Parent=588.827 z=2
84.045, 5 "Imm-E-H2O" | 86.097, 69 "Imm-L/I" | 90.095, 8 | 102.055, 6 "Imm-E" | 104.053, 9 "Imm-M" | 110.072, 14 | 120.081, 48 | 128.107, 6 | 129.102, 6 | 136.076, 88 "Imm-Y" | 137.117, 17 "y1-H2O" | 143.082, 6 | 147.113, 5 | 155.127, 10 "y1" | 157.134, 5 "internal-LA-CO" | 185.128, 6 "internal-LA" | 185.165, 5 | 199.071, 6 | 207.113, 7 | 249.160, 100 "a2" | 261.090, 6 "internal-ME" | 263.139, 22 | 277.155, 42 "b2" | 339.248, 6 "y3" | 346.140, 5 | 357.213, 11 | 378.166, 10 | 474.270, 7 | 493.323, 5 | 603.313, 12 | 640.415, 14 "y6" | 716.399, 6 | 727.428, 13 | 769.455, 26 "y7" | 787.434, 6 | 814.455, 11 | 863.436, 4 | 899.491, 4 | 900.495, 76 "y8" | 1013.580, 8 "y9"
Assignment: YLMETSLAIK[Label:13C(6)15N(2)]
ID confidence: 99%
Molecular formula: C47[13C]6H89N9[15N]2O16S | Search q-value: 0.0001

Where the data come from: Organism: Drosophila melanogaster. Experimental condition: strain: S2R+; material: cells; silac mix: Hakai knockdown (heavy) vs lacZ control knockdown (light), forward. Digestion of the proteins employed trypsin. Instrument = Q Exactive Plus; fragmentation = HCD.